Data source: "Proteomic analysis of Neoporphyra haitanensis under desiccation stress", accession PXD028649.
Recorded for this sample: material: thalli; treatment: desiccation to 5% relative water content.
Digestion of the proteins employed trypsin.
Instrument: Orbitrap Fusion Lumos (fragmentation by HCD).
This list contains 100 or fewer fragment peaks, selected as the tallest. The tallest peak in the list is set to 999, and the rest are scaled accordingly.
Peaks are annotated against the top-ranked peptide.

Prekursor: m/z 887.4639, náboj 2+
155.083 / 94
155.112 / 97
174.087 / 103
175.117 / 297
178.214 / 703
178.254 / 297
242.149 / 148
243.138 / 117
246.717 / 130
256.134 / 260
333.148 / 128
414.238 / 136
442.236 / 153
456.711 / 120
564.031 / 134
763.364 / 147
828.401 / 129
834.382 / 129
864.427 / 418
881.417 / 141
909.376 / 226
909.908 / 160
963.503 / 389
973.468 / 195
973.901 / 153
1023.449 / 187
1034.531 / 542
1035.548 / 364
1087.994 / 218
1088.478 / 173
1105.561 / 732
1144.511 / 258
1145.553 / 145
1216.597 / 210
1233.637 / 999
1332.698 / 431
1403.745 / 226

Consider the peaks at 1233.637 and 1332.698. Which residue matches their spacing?
Peak-to-peak difference 99.061; matches valine (V), residue mass 99.068.

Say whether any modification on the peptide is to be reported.
The answer is no.

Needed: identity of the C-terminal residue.
R, arginine.

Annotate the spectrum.
175.117 y1+ | 242.149 b3+ | 414.238 a5+ | 442.236 b5+ | 763.364 y6+ | 864.427 y7+ | 963.503 y8+ | 1034.531 y9+ | 1105.561 y10+ | 1216.597 y11-NH3+ | 1233.637 y11+ | 1332.698 y12+ | 1403.745 y13+

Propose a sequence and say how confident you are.
AGIEAVQAAVTQEMTVR
Confidence: 0.99

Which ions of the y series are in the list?
y1, y6, y7, y8, y9, y10, y11, y12 and y13.

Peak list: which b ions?
b3 and b5.

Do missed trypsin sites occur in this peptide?
Missed sites: 0.

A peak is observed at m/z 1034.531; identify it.
What appears at m/z 1034.531 is y9+, namely the last 9 residues (AVTQEMTVR), charge 1+.